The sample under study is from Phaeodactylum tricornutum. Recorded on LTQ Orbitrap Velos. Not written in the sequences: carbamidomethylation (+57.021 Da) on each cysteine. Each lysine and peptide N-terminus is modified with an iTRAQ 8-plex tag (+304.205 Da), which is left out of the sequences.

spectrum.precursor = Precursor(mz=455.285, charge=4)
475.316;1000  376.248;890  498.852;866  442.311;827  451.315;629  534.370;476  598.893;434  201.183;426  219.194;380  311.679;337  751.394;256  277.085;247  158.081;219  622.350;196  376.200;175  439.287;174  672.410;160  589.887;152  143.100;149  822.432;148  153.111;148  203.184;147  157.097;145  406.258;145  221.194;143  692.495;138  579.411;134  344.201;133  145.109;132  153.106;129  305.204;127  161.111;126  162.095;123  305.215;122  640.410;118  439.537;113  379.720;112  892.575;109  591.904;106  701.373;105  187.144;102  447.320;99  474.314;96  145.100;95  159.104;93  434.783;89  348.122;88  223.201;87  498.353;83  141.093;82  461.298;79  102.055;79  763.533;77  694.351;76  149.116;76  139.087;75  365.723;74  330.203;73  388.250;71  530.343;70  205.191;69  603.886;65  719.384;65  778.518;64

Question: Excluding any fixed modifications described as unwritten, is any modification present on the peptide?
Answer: Yes, the peptide is modified: oxidation on M3.

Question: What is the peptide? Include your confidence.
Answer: AVM[Oxidation]EALKK (99%)

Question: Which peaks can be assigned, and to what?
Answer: 102.06 -> imm E | 277.09 -> internal-M[Oxidation]E | 305.22 -> cleaved tag | 348.12 -> internal-M[Oxidation]EA | 376.25 -> b1+ | 439.29 -> precursor-CH4SO++++ | 439.54 -> precursor-CH4SO++++ isotope | 442.31 -> y2++ | 447.32 -> a2+ | 451.32 -> y1+ | 475.32 -> b2+ | 498.85 -> y3++ | 534.37 -> y4++ | 589.89 -> y5-H2O++ | 598.89 -> y5++ | 622.35 -> b3+ | 640.41 -> y6-CH4SO++ | 672.41 -> y6++ | 751.39 -> b4+ | 822.43 -> b5+

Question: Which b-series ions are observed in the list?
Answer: b1, b2, b3, b4 and b5.

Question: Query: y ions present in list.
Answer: y1, y2, y3, y4, y5 and y6.